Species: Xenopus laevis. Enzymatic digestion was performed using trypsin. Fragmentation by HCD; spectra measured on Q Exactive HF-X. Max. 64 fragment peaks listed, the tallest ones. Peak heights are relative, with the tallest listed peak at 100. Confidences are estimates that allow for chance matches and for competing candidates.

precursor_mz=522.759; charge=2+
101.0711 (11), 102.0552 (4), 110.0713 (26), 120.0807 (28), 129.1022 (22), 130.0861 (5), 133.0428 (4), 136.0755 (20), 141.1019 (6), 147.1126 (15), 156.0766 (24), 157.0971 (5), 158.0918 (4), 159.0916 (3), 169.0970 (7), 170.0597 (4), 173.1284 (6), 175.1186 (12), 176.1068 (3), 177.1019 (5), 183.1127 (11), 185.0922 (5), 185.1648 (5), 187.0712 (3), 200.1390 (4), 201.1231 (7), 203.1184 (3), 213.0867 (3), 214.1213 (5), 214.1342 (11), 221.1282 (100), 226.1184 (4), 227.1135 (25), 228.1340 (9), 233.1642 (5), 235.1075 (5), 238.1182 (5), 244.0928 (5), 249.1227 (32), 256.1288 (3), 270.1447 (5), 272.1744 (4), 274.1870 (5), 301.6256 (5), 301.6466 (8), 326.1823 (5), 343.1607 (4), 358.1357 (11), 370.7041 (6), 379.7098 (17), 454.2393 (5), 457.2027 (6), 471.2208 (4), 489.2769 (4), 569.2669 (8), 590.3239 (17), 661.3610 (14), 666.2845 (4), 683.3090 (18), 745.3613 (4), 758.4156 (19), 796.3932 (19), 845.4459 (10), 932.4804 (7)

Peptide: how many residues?
9 amino acid residues.

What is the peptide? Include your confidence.
* TFINDQVAH, 99%

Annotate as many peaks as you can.
101.0711 (imm Q), 110.0713 (imm H), 120.0807 (imm F), 156.0766 (y1), 200.1390 (int(IN-CO)), 221.1282 (a2), 227.1135 (y2), 228.1340 (int(IN)), 244.0928 (int(DQ)), 249.1227 (b2), 326.1823 (y3), 343.1607 (int(IND)), 358.1357 (int(NDQ)), 454.2393 (y4), 457.2027 (int(NDQV)), 471.2208 (int(INDQ)), 569.2669 (y5), 666.2845 (y6-NH3), 683.3090 (y6), 796.3932 (y7)

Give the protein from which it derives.
Uncharacterized LOC100189571 isoform X1 (LOC100189571, A0A8J1M9V2), residues 530 to 538; number of other genes with the same peptide: 2.

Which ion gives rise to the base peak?
The m/z 221.1282 peak is a2, meaning the first 2 residues (TF), charge 1+, minus CO.

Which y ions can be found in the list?
y1, y2, y3, y4, y5, y6 and y7.